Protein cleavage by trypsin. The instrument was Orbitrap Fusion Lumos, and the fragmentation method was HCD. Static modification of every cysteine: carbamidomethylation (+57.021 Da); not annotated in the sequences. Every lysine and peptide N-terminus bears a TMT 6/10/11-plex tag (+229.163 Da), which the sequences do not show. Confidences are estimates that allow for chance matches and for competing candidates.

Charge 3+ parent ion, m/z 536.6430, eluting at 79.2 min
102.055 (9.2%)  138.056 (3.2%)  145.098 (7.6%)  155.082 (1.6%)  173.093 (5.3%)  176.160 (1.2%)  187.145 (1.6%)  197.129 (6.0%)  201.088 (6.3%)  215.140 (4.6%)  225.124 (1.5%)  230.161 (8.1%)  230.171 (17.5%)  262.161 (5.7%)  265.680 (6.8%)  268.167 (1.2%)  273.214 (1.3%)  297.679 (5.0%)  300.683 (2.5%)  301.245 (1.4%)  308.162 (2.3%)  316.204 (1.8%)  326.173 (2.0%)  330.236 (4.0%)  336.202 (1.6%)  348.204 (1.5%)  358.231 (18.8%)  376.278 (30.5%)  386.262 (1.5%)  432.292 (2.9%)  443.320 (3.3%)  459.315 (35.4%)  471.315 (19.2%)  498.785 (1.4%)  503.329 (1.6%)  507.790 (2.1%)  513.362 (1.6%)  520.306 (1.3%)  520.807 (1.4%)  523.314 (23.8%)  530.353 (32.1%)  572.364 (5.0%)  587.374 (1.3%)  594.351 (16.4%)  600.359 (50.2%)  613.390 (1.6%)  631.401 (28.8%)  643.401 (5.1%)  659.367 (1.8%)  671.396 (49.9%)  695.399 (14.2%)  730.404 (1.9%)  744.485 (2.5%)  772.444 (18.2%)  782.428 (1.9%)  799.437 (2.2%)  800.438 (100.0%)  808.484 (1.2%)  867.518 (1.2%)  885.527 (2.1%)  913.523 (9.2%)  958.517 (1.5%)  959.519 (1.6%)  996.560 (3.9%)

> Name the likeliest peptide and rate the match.
1) QLEAEITAM[+15.9949]K: confident, 99%

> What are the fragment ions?
immonium E	102.06
int. TA-CO	145.10
int. TA-H2O	155.08
int. TA	173.09
int. IT-CO	187.15
int. IT-H2O	197.13
int. EA	201.09
int. IT	215.14
y(2)-CH4SO^2	230.16
intact tag	230.17
y(2)^2	262.16
y(3)-CH4SO^2	265.68
y(3)^2	297.68
y(4)-CH4SO^2	316.20
a(1)	330.24
y(4)^2	348.20
b(1)	358.23
y(1)	376.28
a(2)	443.32
y(2)-CH4SO	459.32
b(2)	471.32
y(2)	523.31
y(3)-CH4SO	530.35
a(3)	572.36
y(3)	594.35
b(3)	600.36
y(4)-CH4SO	631.40
a(4)	643.40
b(4)	671.40
y(4)	695.40
y(5)-CH4SO	744.49
a(5)	772.44
b(5)-H2O	782.43
b(5)	800.44
y(5)	808.48
a(6)	885.53
b(6)	913.52
b(7)-H2O	996.56

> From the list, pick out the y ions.
y1, y2, y3, y4 and y5.

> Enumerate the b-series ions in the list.
b1, b2, b3, b4, b5 and b6.

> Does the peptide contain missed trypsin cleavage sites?
The peptide contains none.